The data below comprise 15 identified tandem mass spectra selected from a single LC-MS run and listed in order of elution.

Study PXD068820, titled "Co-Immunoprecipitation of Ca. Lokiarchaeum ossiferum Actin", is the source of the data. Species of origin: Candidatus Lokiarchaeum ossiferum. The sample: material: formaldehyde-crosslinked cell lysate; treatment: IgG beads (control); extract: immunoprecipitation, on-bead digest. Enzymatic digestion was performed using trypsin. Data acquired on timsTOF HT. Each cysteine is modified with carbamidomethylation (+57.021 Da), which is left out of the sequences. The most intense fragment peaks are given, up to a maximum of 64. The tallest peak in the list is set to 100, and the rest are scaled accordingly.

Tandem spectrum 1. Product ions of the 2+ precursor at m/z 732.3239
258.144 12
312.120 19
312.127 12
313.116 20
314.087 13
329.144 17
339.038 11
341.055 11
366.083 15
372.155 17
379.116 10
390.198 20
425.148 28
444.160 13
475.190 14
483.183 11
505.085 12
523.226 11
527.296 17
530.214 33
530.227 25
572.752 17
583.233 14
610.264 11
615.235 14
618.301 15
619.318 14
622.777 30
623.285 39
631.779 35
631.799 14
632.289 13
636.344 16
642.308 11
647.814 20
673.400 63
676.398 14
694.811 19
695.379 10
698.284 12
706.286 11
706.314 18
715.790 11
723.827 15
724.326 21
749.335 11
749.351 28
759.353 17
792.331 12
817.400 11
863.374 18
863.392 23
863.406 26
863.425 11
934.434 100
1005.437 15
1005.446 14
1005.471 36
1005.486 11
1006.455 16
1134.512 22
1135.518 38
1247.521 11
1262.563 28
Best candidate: SNQEAANMEVDQK
P(correct): 99%
Close rivals: n/a
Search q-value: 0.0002 | Residues the ladder does not order: S1-N2, E9-V10, D11-K13
Peak labels: 258.144 (y2-17), 312.127 (b3-18), 313.116 (b3-17), 329.144 (int QEA), 390.198 (y3), 530.227 (b5), 618.301 (y5), 622.777 (y11-18^2), 623.285 (y11-17^2), 631.779 (y11^2), 698.284 (b7-17), 749.351 (y6), 863.392 (y7), 934.434 (y8), 1005.471 (y9), 1134.512 (y10), 1262.563 (y11)

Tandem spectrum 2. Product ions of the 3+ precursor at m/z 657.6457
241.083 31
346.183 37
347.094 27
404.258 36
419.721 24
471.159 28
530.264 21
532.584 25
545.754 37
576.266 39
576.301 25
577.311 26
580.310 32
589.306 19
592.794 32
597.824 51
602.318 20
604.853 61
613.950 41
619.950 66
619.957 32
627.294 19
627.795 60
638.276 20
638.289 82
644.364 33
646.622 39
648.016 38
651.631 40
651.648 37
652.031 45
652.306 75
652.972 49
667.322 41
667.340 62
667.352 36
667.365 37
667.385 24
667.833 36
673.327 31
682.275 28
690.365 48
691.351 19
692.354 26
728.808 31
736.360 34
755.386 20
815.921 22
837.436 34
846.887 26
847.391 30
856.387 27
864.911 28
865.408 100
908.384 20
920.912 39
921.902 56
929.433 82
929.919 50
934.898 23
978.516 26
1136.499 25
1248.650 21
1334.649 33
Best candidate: IEEEHPGLDNFNGDTRK
P(correct): 90%
Close rivals: n/a
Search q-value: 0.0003 | Residues the ladder does not order: E3-H5, P6-N10, G13-D14, T15-K17
Peak labels: 404.258 (y3), 576.301 (y5), 619.950 (y16^3), 638.276 (b5), 651.648 (precursor-18^3), 667.322 (y12^2), 673.327 (y6-17), 690.365 (y6), 837.436 (y7), 856.387 (y15-17^2), 864.911 (y15^2), 920.912 (y16-17^2), 929.433 (y16^2)

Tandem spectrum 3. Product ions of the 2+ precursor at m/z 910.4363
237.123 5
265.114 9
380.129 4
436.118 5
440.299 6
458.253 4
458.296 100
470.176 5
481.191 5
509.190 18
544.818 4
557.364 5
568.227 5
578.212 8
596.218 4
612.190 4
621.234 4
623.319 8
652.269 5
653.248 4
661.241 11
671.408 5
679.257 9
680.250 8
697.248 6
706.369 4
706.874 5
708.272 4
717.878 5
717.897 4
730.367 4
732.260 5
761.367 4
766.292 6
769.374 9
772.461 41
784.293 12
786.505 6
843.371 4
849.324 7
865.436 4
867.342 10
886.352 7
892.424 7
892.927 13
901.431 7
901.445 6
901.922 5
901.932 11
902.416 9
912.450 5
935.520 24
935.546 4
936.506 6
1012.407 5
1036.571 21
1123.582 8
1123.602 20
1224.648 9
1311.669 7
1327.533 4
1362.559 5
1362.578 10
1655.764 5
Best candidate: TYDESTSTYTNVPITK
P(correct): 99%
Close rivals: n/a
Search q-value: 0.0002 | Residues the ladder does not order: T1-Y2, D3-E4, P13-K16
Peak labels: 237.123 (a2), 265.114 (b2), 458.296 (y4), 481.191 (a4), 509.190 (b4), 557.364 (y5), 568.227 (a5), 578.212 (b5-18), 596.218 (b5), 671.408 (y6), 679.257 (b6-18), 766.292 (b7-18), 769.374 (y14-18^2), 772.461 (y7), 784.293 (b7), 867.342 (b8-18), 901.431 (precursor-18^2), 901.922 (precursor-17^2), 901.932 (precursor-18^2 13C), 902.416 (precursor-17^2 13C), 935.520 (y8), 1036.571 (y9), 1123.602 (y10), 1224.648 (y11), 1311.669 (y12), 1362.578 (b12), 1655.764 (b15-18)

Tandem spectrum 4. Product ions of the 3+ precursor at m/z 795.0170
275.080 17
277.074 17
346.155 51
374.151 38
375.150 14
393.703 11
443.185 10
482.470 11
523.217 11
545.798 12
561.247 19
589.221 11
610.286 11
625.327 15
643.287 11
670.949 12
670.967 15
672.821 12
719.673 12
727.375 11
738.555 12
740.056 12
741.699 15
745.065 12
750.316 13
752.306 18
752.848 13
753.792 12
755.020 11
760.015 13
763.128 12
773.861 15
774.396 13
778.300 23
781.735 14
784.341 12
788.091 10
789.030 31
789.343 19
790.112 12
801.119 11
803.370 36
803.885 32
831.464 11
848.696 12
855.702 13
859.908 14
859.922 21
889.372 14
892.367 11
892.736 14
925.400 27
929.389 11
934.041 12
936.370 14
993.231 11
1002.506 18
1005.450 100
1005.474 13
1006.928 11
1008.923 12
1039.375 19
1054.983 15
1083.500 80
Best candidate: GCGVCMITCPSSAIDQNHFTK
P(correct): 90%
Close rivals: n/a
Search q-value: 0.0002 | Residues the ladder does not order: G1-C2, C5-M6, P10-A13, I14-D15, Q16-K21
Peak labels: 275.080 (b3), 346.155 (a4), 374.151 (b4), 672.821 (y12^2), 752.848 (y13^2), 774.396 (y6), 778.300 (b7), 789.343 (precursor-17^3), 803.370 (y14^2), 859.908 (y15^2), 1002.506 (y8), 1005.450 (y17^2), 1039.375 (b9), 1054.983 (y18^2), 1083.500 (y19^2)

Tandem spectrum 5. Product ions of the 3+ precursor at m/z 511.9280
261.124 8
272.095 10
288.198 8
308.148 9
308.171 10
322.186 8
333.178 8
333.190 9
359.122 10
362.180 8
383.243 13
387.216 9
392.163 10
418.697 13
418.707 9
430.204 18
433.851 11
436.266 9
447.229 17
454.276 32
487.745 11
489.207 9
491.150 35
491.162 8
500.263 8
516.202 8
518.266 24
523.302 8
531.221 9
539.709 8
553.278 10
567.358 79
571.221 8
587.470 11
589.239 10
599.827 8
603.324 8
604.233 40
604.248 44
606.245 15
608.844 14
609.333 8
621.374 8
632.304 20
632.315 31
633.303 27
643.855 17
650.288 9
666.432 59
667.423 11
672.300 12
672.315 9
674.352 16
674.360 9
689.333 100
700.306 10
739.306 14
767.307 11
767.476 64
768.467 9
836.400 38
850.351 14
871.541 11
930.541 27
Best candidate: SCDQIYTVIAHVK
P(correct): 99%
Close rivals: n/a
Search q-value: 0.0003 | Residues the ladder does not order: S1-C2, D3-Q4, H11-K13
Peak labels: 308.171 (int AHV), 322.186 (int IAH), 383.243 (y3), 436.266 (y4-18), 454.276 (y4), 491.150 (b4), 567.358 (y5), 604.233 (b5), 643.855 (y11^2), 666.432 (y6), 739.306 (a6), 767.307 (b6), 767.476 (y7), 850.351 (b7-18), 930.541 (y8)

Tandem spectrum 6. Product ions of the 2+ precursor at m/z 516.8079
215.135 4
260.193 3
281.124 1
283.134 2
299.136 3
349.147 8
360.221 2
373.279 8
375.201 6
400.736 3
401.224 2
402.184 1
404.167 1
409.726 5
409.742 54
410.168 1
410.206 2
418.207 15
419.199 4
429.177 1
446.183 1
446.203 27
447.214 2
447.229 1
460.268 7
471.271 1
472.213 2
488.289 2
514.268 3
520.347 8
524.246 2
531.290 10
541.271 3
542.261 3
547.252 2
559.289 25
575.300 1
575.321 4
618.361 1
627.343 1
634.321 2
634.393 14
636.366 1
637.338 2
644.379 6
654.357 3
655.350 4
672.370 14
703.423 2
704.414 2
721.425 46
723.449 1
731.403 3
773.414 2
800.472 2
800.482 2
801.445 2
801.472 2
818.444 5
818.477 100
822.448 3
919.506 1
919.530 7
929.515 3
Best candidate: LTPSNFILK
P(correct): 99%
Close rivals: n/a
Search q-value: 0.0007 | Residues the ladder does not order: L8-K9
Peak labels: 215.135 (b2), 260.193 (y2), 281.124 (int PSN-18), 299.136 (int PSN), 373.279 (y3), 375.201 (int NFI), 400.736 (y7-18^2), 401.224 (y7-17^2), 409.742 (y7^2), 446.203 (int PSNF), 460.268 (y8^2), 488.289 (int NFIL), 520.347 (y4), 559.289 (int PSNFI), 634.393 (y5), 672.370 (int PSNFIL), 703.423 (y6-18), 721.425 (y6), 773.414 (b7), 800.472 (y7-18), 801.445 (y7-17), 818.477 (y7), 919.530 (y8)

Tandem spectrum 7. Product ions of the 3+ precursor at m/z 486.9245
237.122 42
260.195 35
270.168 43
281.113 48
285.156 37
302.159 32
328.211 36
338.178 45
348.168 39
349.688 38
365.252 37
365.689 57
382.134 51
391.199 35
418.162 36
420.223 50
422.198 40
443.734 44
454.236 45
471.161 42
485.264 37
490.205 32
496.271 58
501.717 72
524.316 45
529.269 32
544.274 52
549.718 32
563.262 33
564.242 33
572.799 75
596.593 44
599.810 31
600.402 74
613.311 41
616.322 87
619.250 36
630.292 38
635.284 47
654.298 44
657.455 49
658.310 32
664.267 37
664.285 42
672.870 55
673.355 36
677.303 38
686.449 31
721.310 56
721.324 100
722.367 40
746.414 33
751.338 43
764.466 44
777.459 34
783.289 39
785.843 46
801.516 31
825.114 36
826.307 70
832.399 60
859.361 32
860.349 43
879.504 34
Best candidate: NLSHEDYLNLLK
P(correct): 90%
Close rivals: n/a
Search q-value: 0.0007 | Residues the ladder does not order: H4-Y7, L8-L10, L11-K12
Peak labels: 260.195 (y2), 563.262 (b5-18), 564.242 (b5-17), 572.799 (y9^2), 600.402 (y5), 616.322 (y10^2), 672.870 (y11^2), 859.361 (b7)

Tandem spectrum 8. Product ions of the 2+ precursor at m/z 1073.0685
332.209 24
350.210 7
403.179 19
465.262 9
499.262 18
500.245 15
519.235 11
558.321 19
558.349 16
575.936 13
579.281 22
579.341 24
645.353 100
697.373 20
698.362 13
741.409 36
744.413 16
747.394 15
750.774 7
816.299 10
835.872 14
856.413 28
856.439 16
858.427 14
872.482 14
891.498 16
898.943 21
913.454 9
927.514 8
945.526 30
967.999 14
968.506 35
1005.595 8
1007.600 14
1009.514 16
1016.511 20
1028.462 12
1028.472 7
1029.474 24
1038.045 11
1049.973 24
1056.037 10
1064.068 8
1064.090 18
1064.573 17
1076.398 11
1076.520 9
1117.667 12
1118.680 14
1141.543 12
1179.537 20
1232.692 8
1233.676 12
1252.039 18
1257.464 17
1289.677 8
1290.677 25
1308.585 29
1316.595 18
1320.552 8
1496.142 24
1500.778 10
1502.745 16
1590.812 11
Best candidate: IVHDIYDGDIIFVSPEGKK
P(correct): 99%
Close rivals: n/a
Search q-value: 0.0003 | Residues the ladder does not order: V2-D7, P15-K19
Peak labels: 332.209 (b3-18), 558.321 (y5), 645.353 (y6), 744.413 (y7), 856.413 (b7), 891.498 (y8), 913.454 (b8), 1016.511 (y18^2), 1028.472 (b9), 1064.068 (precursor-18^2), 1064.573 (precursor-18^2 13C), 1117.667 (y10), 1118.680 (y10 13C), 1141.543 (b10), 1232.692 (y11), 1500.778 (b13)

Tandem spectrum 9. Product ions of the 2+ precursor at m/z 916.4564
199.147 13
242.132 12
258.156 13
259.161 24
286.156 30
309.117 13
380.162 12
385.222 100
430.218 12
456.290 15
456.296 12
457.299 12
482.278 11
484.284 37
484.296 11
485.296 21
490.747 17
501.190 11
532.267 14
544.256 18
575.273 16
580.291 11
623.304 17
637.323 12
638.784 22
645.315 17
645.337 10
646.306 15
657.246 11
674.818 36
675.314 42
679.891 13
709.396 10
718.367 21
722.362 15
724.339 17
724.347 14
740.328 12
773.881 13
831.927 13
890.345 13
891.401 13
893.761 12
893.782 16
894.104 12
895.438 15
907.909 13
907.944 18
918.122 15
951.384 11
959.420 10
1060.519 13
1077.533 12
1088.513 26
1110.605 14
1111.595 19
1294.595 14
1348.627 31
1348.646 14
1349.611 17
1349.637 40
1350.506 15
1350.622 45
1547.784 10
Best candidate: WVVVPYPCDALAQDAK
P(correct): 90%
Close rivals: n/a
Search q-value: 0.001 | Residues the ladder does not order: W1-V2, P5-Y6, P7-L11, A12-K16
Peak labels: 258.156 (a2), 286.156 (b2), 385.222 (b3), 456.296 (a4), 484.296 (b4), 532.267 (y5), 674.818 (y12^2), 675.314 (y12^2 13C), 724.347 (y13^2), 773.881 (y14^2), 907.944 (precursor-17^2), 1088.513 (y10), 1348.627 (y12), 1349.637 (y12 13C)

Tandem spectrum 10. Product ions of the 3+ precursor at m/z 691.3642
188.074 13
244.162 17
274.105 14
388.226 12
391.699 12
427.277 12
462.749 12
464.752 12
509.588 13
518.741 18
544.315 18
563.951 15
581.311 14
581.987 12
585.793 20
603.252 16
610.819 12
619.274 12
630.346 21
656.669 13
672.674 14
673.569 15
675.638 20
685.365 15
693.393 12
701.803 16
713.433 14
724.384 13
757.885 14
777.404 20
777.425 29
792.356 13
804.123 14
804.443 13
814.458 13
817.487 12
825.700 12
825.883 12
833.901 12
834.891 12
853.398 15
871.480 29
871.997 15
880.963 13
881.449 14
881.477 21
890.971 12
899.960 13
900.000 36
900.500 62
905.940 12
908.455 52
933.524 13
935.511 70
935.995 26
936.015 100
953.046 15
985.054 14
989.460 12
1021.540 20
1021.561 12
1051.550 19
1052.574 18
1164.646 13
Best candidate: AMAGPAVKPEVIMFSDALPK
P(correct): 90%
Close rivals: n/a
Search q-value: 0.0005 | Residues the ladder does not order: A1-M2, P5-V11, M13-F14, S15-L18, P19-K20
Peak labels: 244.162 (y2), 274.105 (int SDA), 630.346 (y6), 685.365 (precursor-18^3), 871.480 (y16^2), 900.000 (y17^2), 900.500 (y17^2 13C), 908.455 (y8), 935.511 (y18^2), 936.015 (y18^2 13C), 1021.540 (y9), 1051.550 (b11), 1164.646 (b12)

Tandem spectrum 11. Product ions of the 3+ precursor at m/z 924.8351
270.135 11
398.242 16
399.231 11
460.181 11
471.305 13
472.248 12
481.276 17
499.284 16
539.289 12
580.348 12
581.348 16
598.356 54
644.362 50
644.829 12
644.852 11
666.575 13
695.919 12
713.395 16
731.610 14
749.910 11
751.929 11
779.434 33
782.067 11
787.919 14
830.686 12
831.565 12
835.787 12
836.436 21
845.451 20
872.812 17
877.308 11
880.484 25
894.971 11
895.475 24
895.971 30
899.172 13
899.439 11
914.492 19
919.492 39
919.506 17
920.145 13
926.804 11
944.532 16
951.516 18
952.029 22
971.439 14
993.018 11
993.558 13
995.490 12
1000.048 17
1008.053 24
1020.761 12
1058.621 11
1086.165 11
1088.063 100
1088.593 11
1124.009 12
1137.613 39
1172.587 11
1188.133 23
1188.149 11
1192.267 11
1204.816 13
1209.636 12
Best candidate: VGIQTVCLLTNASQPIGHAVGPALEAR
P(correct): 90%
Close rivals: n/a
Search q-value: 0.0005 | Residues the ladder does not order: V1-Q4, T10-Q14, P15-I16, G17-V20, G21-R27
Peak labels: 398.242 (b4), 481.276 (b5-18), 499.284 (b5), 539.289 (y11^2), 580.348 (b6-18), 598.356 (b6), 644.362 (y13^2), 713.395 (y7), 894.971 (y18^2), 951.516 (y19^2), 1008.053 (y20^2), 1088.063 (y21^2), 1137.613 (y22^2), 1188.133 (y23^2)

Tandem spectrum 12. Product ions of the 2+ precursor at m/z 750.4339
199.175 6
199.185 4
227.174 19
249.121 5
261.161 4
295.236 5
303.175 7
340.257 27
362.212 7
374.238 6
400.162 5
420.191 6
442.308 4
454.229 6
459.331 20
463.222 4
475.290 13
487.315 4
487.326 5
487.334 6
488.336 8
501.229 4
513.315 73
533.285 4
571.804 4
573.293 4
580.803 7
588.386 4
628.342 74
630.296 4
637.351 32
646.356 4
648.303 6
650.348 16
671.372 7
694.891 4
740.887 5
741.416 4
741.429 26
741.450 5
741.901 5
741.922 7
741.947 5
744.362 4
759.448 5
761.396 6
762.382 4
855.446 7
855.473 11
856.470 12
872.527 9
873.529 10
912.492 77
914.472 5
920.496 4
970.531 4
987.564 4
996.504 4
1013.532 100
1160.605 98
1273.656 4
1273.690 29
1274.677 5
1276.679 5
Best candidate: LIIFTGNLDPIQR
P(correct): 99%
Close rivals: n/a
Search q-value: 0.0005 | Residues the ladder does not order: P10-I11, Q12-R13
Peak labels: 227.174 (b2), 261.161 (int IF), 303.175 (y2), 340.257 (b3), 362.212 (y6-18^2), 420.191 (int FTGN), 454.229 (int DPIQ), 459.331 (a4), 475.290 (int IIFT), 487.326 (b4), 513.315 (y4), 571.804 (y10-18^2), 580.803 (y10^2), 588.386 (b5), 628.342 (y5), 637.351 (y11^2), 741.429 (y6), 741.922 (precursor-17^2), 759.448 (b7), 855.473 (y7), 856.470 (y7 13C), 872.527 (b8), 912.492 (y8), 970.531 (b9-17), 987.564 (b9), 996.504 (y9-17), 1013.532 (y9), 1160.605 (y10), 1273.690 (y11)

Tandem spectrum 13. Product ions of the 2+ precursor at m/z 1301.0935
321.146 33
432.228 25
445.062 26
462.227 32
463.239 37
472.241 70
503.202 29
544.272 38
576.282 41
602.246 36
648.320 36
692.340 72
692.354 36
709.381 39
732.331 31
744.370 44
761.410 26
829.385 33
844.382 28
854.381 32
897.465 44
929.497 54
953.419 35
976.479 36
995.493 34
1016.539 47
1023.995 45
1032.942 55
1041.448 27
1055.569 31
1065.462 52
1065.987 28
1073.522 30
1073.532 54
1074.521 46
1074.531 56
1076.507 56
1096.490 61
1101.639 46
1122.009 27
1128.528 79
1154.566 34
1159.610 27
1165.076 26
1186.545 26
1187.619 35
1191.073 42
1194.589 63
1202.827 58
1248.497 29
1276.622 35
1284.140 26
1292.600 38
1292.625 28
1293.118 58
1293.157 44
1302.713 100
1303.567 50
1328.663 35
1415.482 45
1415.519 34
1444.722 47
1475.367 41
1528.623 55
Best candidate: ETGAIMGSGGLVIMDESTCMVDTAR
P(correct): 90%
Close rivals: n/a
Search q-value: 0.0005 | Residues the ladder does not order: E1-A4, M6-V12, I13-S17, T18-C19, M20-V21, D22-R25
Peak labels: 462.227 (y4), 472.241 (b5), 544.272 (y5-17), 692.340 (y6), 953.419 (y8), 1065.462 (y20^2), 1073.532 (b12), 1074.531 (b12 13C), 1122.009 (y21^2), 1528.623 (y13)

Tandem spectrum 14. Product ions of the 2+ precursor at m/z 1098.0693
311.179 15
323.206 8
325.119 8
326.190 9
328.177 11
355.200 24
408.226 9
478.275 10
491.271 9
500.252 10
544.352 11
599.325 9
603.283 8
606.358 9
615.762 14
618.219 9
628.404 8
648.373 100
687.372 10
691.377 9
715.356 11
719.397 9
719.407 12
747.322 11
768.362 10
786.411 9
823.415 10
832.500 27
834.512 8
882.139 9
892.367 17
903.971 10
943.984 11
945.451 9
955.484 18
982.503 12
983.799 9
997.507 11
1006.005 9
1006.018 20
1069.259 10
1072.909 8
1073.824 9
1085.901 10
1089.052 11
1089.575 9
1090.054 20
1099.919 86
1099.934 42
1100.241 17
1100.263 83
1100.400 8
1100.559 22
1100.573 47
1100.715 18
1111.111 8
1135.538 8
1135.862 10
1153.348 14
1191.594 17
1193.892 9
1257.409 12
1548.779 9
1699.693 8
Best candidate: AITSPSGTADSFEVLAPVAFSK
P(correct): 90%
Close rivals: n/a
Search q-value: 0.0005 | Residues the ladder does not order: A1-I2, S4-T8, D10-F12, E13-V14, P17-K22
Peak labels: 355.200 (b4-18), 648.373 (y6), 687.372 (a8), 715.356 (b8), 719.407 (y7), 786.411 (b9), 832.500 (y8), 955.484 (y19^2), 997.507 (y20-17^2), 1006.005 (y20^2), 1089.052 (precursor-18^2), 1135.538 (b12)

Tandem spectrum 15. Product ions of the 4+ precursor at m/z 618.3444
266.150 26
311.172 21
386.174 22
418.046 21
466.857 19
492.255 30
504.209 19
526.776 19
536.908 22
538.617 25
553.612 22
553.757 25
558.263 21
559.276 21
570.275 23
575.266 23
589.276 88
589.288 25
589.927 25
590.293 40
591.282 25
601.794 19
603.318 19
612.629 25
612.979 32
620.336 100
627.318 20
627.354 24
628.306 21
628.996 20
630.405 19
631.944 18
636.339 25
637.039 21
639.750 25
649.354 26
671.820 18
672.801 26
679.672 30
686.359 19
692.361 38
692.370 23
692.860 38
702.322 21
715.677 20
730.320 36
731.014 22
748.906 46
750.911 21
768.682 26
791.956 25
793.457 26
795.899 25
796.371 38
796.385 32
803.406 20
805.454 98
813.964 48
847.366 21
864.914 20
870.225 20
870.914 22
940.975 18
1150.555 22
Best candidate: LREIDIETYHIILQLPTFQK
P(correct): 90%
Close rivals: n/a
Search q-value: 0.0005 | Residues the ladder does not order: L1-D5, I6-I11, Q14-L15, P16-K20
Peak labels: 603.318 (y5-17), 620.336 (y5), 627.318 (b10-17^2), 627.354 (b5), 692.370 (b11^2), 748.906 (b12^2), 805.454 (b13^2)